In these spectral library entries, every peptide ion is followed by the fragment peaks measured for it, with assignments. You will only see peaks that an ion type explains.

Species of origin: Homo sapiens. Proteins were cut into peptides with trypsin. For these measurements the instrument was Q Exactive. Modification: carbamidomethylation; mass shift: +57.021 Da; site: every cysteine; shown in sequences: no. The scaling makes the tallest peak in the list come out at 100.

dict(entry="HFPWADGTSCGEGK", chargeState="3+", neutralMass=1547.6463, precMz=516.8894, mz_values=[147.11, 159.09, 186.12, 204.13, 257.14, 285.13, 315.16, 347.10, 355.17, 390.20, 470.20, 540.27, 550.23, 568.27, 637.26, 639.31, 738.30, 754.32, 777.32, 795.33, 892.34, 894.38, 910.35, 963.39], intensity_values=[10, 11, 5, 22, 45, 100, 5, 6, 7, 33, 10, 57, 39, 39, 91, 26, 10, 6, 14, 30, 31, 7, 22, 14], annotation=["y1", "imm W", "y2-18", "y2", "a2", "b2", "y3-18", "CGE internal", "PWA internal", "y4", "PWAD internal", "a4", "y5", "b4", "y6", "b5", "y7", "b6", "y8-18", "y8", "y9-18", "b8-18", "y9", "y10-18"])
Assignment confidence: 99%

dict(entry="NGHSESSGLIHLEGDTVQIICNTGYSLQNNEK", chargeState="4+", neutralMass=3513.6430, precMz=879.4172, mz_values=[147.11, 199.18, 201.12, 216.10, 227.18, 275.08, 276.16, 504.24, 632.30, 767.35, 832.41, 858.40, 995.48, 1052.50, 1124.55, 1153.54, 1267.58, 1427.62, 1616.72, 1634.74, 1733.81, 1861.87, 1956.94, 1974.95, 2071.02, 2088.02], intensity_values=[4, 5, 4, 2, 7, 4, 3, 9, 8, 6, 19, 8, 11, 22, 3, 10, 5, 17, 14, 33, 21, 100, 2, 35, 10, 18], annotation=["y1", "LI-28 internal", "TV internal", "NT internal", "LI internal", "CN internal", "y2", "y4", "y5", "b15(2+)", "y7", "b17-18(2+)", "y8", "y9", "b21(2+)", "y10", "y11", "y12", "b16-18", "b16", "b17", "b18", "b19-18", "b19", "b20-17", "b20"])
Assignment confidence: 99%

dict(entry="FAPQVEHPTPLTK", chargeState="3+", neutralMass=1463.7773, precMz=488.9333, mz_values=[147.11, 171.11, 183.15, 191.12, 197.13, 198.12, 199.11, 200.14, 201.12, 211.14, 215.14, 219.11, 226.12, 228.13, 229.12, 230.15, 248.16, 294.18, 312.19, 325.19, 361.24, 366.18, 397.23, 409.24, 454.23, 458.30, 541.34, 559.34, 566.31, 591.29, 638.39, 656.40, 659.35, 793.46, 922.49, 1021.56, 1132.60, 1149.62, 1228.67, 1246.68], intensity_values=[13, 3, 4, 35, 3, 4, 4, 3, 4, 4, 2, 11, 23, 2, 1, 4, 11, 6, 2, 7, 1, 3, 2, 2, 13, 31, 2, 4, 6, 20, 5, 45, 6, 7, 7, 26, 13, 7, 3, 100], annotation=["y1", "PT-28 internal", "PL-28 internal", "a2", "LT-18 internal", "PQ-28 internal", "PT internal", "QV-28 internal", "VE-28 internal", "PL internal", "LT internal", "b2", "PQ internal", "QV internal", "VE internal", "y2-18", "y2", "TPL-18 internal", "TPL internal", "PQV internal", "y3", "VEH internal", "y7(2+)", "PTPL internal", "PQVE internal", "y4", "y5-18", "y5", "y10-18(2+)", "PQVEH internal", "y6-18", "y6", "y12(2+)", "y7", "y8", "y9", "y10-17", "y10", "y11-18", "y11"])
Assignment confidence: 99%